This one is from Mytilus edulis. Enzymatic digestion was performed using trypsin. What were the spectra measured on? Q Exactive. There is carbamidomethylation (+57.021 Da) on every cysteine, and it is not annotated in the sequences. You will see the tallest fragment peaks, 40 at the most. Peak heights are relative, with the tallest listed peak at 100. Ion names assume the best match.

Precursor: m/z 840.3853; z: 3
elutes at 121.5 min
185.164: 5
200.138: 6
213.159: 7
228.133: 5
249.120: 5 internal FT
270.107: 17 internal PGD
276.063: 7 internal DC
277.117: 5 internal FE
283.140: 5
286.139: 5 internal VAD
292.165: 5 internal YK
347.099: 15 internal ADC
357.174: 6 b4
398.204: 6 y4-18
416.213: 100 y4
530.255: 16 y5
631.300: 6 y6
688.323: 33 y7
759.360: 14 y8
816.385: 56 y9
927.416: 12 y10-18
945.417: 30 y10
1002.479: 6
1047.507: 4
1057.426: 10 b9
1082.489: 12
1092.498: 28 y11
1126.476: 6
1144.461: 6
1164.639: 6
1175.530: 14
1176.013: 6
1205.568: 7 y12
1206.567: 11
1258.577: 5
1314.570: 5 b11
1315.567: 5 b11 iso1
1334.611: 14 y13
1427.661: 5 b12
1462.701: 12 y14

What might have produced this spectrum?
AVADCFTEYKELFEGAGTNPGDK 0.99

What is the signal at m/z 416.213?
It is y4 at m/z 416.213: the last 4 residues (PGDK), charge 1+.

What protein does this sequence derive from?
ATPeV0D (MEDL_1625, A0A8S3PWX2), residues 195 to 217.